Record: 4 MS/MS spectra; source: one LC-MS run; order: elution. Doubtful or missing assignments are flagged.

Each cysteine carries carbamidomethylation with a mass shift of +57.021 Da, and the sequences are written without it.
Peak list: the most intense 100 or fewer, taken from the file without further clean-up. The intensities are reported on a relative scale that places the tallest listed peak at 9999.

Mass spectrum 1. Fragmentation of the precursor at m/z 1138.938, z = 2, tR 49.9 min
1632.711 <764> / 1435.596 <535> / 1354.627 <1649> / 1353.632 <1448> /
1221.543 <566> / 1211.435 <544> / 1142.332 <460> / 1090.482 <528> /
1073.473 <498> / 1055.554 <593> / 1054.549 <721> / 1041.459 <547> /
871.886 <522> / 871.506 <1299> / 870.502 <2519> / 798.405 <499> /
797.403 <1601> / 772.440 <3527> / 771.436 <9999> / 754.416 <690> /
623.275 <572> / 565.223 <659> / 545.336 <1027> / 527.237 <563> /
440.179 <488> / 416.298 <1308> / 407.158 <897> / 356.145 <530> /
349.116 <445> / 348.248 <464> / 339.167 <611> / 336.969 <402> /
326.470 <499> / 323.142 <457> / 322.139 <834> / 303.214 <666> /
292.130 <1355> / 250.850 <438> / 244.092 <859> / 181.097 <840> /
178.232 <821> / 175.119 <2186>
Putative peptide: SAYQDY[Phospho]DSDS[Phospho]DVPEELKR
Chance of being right: 0.50
Other candidates: SAYQDYDS[Phospho]DS[Phospho]DVPEELKR, 0.40; SAYQDY[Phospho]DS[Phospho]DSDVPEELKR, 0.10
The peaks do not settle the modification site.
Interpreted peaks, assuming the first: 175.119 (y1), 303.214 (y2), 416.298 (y3), 545.336 (y4), 771.436 (y6), 870.502 (y7), 322.139 (b3), 565.223 (b5), 754.416 (y6-17), 1054.549 (y9-98), 244.092 (QD internal), 292.130 (YQ internal), 356.145 (PEE internal), 407.158 (YQD internal), 772.440 (y6 13C), 871.506 (y7 13C), 1055.554 (y9-98 13C)

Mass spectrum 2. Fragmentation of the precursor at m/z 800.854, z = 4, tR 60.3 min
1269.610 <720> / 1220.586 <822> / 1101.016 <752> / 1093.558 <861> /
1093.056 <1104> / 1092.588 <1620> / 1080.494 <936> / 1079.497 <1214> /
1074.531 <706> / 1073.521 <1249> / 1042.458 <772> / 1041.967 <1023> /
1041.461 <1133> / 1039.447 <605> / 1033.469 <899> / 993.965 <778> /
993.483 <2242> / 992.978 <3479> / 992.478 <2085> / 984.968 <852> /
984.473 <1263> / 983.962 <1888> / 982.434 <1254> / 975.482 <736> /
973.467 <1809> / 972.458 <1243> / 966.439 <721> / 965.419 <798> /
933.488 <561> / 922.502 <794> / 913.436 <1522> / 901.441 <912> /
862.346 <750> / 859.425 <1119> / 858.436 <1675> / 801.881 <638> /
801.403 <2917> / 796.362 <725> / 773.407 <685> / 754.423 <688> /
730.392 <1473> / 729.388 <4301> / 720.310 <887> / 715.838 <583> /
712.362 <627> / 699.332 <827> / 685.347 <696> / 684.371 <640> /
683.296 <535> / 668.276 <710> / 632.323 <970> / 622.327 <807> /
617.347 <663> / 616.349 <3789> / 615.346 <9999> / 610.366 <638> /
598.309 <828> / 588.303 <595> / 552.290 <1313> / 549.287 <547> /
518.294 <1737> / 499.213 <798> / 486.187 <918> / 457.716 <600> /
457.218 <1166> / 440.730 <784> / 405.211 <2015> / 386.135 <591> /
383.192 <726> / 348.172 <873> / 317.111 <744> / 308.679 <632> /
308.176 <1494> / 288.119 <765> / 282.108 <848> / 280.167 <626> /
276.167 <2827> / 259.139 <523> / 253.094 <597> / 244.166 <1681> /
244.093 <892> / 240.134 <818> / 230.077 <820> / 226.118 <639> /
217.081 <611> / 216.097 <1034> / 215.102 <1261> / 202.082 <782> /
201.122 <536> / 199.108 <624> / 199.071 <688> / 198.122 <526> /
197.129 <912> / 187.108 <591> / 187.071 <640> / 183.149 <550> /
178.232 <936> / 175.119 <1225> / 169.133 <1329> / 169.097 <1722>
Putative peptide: VDNSSLTGESEPQTRS[Phospho]PDFTNENPLETR
Chance of being right: 0.80
Other candidates: VDNSSLTGESEPQT[Phospho]RSPDFTNENPLETR, 0.10
The peaks do not settle the modification site.
Interpreted peaks, assuming the first: 175.119 (y1), 276.167 (y2), 405.211 (y3), 518.294 (y4), 615.346 (y5), 308.176 (y5^2), 729.388 (y6), 858.436 (y7), 1073.521 (y9), 1220.586 (y10), 1041.461 (y17^2), 215.102 (b2), 259.139 (y2-17), 712.362 (y6-17), 992.478 (y17-98^2), 486.187 (b5-17), 699.332 (b7-18), 187.108 (a2), 288.119 (TGE internal), 317.111 (DNS internal), 308.679 (y5^2 13C), 616.349 (y5 13C), 617.347 (y5 13C2), 730.392 (y6 13C), 992.978 (y17-98^2 13C), 993.483 (y17-98^2 13C2), 1041.967 (y17^2 13C), 1074.531 (y9 13C)

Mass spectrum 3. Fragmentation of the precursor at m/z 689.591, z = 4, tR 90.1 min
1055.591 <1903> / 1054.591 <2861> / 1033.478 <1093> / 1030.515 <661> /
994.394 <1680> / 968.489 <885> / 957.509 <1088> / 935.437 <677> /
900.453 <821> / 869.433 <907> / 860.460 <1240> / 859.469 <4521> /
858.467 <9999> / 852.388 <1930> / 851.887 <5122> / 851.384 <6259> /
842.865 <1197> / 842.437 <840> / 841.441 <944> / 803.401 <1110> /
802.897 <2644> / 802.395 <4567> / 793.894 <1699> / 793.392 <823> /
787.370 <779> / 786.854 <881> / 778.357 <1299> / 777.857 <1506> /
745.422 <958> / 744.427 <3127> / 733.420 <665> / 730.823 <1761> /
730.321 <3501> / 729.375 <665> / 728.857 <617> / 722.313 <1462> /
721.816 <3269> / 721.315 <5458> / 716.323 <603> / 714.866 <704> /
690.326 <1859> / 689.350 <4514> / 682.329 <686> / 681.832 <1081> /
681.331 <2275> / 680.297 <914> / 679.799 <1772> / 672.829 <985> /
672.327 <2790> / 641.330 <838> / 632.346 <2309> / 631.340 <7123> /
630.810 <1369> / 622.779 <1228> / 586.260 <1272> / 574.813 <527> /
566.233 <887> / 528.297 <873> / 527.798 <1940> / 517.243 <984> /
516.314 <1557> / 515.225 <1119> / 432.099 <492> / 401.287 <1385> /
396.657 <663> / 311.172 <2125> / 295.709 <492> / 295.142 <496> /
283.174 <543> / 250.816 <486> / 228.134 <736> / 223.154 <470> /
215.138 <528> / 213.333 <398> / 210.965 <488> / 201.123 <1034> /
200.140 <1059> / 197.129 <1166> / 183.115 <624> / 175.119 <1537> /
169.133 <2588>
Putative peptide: DRSSS[Phospho]APNVHINTIEPVNIDDLIR
Chance of being right: 0.35
Other candidates: DRSS[Phospho]SAPNVHINTIEPVNIDDLIR, 0.35; DRS[Phospho]SSAPNVHINTIEPVNIDDLIR, 0.30
The peaks do not settle the modification site.
Interpreted peaks, assuming the first: 175.119 (y1), 401.287 (y3), 516.314 (y4), 631.340 (y5), 744.427 (y6), 858.467 (y7), 1054.591 (y9), 527.798 (y9^2), 994.394 (b9), 566.233 (b10^2), 622.779 (b11^2), 679.799 (b12^2), 730.321 (b13^2), 786.854 (b14^2), 851.384 (b15^2), 841.441 (y7-17), 515.225 (b5-98), 586.260 (b6-98), 1033.478 (b10-98), 517.243 (b10-98^2), 630.810 (b12-98^2), 681.331 (b13-98^2), 721.315 (b13-18^2), 777.857 (b14-18^2), 802.395 (b15-98^2), 842.865 (b15-17^2), 900.453 (b17-98^2), 169.133 (PV-28 internal), 197.129 (PV internal), 200.140 (IN-28 internal), 215.138 (TI internal), 228.134 (IN internal), 311.172 (PNV internal), 528.297 (y9^2 13C), 632.346 (y5 13C), 680.297 (b12^2 13C), 681.832 (b13-98^2 13C), 682.329 (b13-98^2 13C2), 721.816 (b13-18^2 13C), 722.313 (b13-18^2 13C2), 730.823 (b13^2 13C), 778.357 (b14-18^2 13C), 802.897 (b15-98^2 13C), 803.401 (b15-98^2 13C2), 842.437 (y7-17 13C), 851.887 (b15^2 13C), 852.388 (b15^2 13C2), 859.469 (y7 13C), 1055.591 (y9 13C)

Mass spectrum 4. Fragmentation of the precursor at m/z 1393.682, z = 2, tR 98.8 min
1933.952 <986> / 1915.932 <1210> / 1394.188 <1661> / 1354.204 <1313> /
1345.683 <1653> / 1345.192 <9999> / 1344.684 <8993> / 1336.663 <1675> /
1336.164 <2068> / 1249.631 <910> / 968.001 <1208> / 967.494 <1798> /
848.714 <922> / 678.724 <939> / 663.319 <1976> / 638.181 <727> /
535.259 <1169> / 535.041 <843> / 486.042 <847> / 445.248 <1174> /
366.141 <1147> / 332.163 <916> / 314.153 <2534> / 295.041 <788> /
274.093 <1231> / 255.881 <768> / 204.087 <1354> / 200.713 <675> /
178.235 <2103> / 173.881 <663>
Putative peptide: VTMILQS[Phospho]PSFREELEGLIQEQMK
Chance of being right: 0.60
Interpreted peaks: 535.259 (y4), 663.319 (y5), 1933.952 (y16), 967.494 (y16^2), 332.163 (b3), 445.248 (b4), 1915.932 (y16-18), 314.153 (b3-18), 1344.684 (precursor-98^2), 968.001 (y16^2 13C), 1345.192 (precursor-98^2 13C), 1345.683 (precursor-98^2 13C2)

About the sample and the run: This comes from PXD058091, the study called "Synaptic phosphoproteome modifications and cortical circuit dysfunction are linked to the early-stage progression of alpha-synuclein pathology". The biological source of the sample is Mus musculus. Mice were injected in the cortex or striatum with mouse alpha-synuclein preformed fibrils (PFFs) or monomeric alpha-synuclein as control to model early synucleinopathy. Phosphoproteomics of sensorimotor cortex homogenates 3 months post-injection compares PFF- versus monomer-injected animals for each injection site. Cortex homogenized in ammonium bicarbonate with inhibitors, acetone precipitated, reduced/alkylated (iodoethanol), barocycler trypsin digestion, C18 desalting, PolyMAC phosphopeptide enrichment; nanoLC C18 160-min gradient, Orbitrap Fusion Lumos DDA HCD. Recorded for this sample: strain: C57; material: sensorimotor cortex homogenate; treatment: alpha-synuclein preformed fibrils; time: 3 months post-injection; extract: phosphopeptide enrichment (PolyMAC). Digestion: trypsin. Acquisition details: instrument Orbitrap Fusion Lumos, fragmentation HCD.